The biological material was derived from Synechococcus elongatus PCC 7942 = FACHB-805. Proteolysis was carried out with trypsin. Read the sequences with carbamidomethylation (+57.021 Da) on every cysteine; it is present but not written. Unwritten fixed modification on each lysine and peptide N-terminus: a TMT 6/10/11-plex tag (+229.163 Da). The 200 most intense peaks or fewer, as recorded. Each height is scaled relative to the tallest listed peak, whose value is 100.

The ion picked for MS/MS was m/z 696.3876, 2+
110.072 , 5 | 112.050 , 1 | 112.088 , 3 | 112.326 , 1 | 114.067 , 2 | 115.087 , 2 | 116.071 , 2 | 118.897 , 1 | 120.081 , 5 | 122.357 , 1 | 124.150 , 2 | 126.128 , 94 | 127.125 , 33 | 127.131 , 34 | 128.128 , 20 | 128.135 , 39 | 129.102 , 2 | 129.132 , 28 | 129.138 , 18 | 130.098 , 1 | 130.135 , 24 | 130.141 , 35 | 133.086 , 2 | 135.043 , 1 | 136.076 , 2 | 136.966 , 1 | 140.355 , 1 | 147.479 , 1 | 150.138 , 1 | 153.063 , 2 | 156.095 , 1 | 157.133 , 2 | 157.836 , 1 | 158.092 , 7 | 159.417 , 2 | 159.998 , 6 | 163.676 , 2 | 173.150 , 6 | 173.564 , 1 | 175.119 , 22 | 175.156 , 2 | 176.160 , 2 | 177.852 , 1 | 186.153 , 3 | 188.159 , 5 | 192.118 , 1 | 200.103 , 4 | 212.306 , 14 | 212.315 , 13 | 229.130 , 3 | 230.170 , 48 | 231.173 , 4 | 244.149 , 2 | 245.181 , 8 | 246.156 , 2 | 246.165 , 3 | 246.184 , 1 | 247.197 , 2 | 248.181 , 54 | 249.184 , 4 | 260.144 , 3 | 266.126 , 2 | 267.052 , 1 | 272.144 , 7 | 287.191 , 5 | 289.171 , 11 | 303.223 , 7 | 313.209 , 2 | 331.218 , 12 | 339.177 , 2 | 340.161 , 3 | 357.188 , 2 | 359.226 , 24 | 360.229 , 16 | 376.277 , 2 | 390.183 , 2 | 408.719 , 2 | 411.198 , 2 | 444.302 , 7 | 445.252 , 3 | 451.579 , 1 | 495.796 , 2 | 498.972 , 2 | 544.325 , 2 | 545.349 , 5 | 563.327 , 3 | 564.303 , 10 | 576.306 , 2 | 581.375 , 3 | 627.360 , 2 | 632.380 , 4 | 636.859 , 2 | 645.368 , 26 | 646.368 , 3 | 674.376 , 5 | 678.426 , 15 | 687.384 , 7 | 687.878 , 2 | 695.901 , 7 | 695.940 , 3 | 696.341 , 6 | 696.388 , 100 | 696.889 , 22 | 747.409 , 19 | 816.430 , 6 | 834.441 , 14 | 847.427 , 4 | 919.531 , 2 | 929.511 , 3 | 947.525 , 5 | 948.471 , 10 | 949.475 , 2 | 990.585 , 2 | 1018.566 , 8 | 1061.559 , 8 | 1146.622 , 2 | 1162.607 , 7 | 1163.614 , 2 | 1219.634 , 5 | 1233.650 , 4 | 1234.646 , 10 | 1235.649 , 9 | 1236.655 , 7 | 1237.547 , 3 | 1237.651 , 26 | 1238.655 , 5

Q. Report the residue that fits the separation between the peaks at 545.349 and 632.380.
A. Peak-to-peak difference 87.031; matches serine (S), residue mass 87.032.

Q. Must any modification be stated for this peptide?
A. Nope.

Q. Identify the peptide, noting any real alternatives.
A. TLTSDSLAQAR [99%]

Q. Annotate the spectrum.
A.
precursor 2+ 696.388
reporter ion 126.128
cleaved tag 230.170
reporter ion 128.135
reporter ion 130.141
reporter ion 127.131
reporter ion 127.125
reporter ion 129.132
y_6 645.368
reporter ion 130.135
y_1 175.119
precursor 2+ 13C 696.889
reporter ion 128.128
b_5 747.409
reporter ion 129.138
b_6 834.441
b_1 331.218
y_9 948.471
b_8 1018.566
y_10 1061.559
b_2 444.302
a_1 303.223
y_1-NH3 158.092
precursor-H2O 2+ 687.384
b_6-H2O 816.430
b_7 947.525
b_3 545.349
b_4 632.380
cleaved tag 13C 231.173
y_8 847.427
y_4 445.252
immonium R-NH3 112.088
y_2-NH3 229.130
b_7-H2O 929.511
y_6 13C 646.368
b_9 1146.622
y_3-NH3 357.188
y_6-H2O 627.360
a_7 919.531
y_2 246.156
y_9 13C 949.475

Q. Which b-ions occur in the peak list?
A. b1, b2, b3, b4, b5, b6, b7, b8 and b9.

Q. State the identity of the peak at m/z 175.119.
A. The ion y_1 accounts for m/z 175.119: the last residue (R), charge 1+.

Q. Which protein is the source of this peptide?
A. ATPase (Synpcc7942_2071, Q31LG8), residues 535 to 545; it is shared, with other genes numbering 1.